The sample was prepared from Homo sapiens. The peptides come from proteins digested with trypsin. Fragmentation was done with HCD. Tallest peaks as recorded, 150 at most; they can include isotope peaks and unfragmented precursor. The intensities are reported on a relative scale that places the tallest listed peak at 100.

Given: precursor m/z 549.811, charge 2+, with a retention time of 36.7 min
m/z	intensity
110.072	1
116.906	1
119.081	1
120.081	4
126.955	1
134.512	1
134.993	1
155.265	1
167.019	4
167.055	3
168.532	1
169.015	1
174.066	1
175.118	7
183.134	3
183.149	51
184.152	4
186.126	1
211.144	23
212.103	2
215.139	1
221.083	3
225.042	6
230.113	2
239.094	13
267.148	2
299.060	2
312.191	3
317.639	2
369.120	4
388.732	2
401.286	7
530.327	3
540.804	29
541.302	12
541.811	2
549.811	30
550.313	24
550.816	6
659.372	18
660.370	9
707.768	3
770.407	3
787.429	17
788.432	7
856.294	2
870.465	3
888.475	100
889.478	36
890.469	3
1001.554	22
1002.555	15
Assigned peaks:
175.12 y1+
401.29 y3+
530.33 y4+
659.37 y5+
787.43 y6+
888.48 y7+
1001.55 y8+
211.14 b2+
312.19 b3+
770.41 y6-NH3+
870.47 y7-H2O+
183.15 a2+
540.80 precursor-H2O++
549.81 precursor++
212.10 internal-TQ-H2O
215.14 internal-LT
230.11 internal-TQ
184.15 a2+ iso1
541.30 precursor-H2O++ iso1
550.31 precursor++ iso1
550.82 precursor++ iso2
660.37 y5+ iso1
788.43 y6+ iso1
889.48 y7+ iso1
1002.56 y8+ iso1
Match: PLTQEELLR, secure
PTMs: none
Elemental formula: C48H83N13O16
Theoretical neutral mass: 1097.6081 Da
Bonds covered: 7 of 8
Source protein: Vacuolar protein sorting-associated protein 72 homolog (VPS72, Q15906)
Location: 166-174
Observed mass: 1097.607 Da